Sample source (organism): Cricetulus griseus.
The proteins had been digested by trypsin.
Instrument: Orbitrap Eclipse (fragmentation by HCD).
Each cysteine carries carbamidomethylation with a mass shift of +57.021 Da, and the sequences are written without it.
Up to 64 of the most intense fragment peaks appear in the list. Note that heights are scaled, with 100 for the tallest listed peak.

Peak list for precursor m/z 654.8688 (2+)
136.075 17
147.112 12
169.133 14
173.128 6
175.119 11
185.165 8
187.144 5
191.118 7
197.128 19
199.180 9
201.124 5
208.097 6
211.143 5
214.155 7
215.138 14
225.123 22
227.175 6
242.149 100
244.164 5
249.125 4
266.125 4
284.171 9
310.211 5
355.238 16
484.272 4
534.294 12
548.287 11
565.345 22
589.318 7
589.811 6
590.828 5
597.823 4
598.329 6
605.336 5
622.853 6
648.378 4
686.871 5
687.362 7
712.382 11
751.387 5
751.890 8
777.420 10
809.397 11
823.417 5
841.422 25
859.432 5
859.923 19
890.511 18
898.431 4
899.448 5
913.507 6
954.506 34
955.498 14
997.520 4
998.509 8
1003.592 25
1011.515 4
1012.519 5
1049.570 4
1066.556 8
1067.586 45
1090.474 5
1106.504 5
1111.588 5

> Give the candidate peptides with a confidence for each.
LQILEM[+15.9949]PLAHK (99%)

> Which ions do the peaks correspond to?
242.149 b2 | 1067.586 y9 | 954.506 y8 | 1003.592 y9-CH4SO | 841.422 y7 | 565.345 y5 | 225.123 b2-NH3 | 890.511 y8-CH4SO | 355.238 b3 | 147.112 y1 | 534.294 y9 2+ | 712.382 y6 | 777.420 y7-CH4SO | 199.180 int(IL-CO) | 284.171 y2 | 214.155 a2 | 589.318 y10-H2O 2+ | 598.329 y10 2+ | 589.811 y10-NH3 2+ | 227.175 int(IL) | 823.417 y7-H2O | 211.143 int(PL) | 484.272 int(QILE) | 1049.570 y9-H2O | 648.378 y6-CH4SO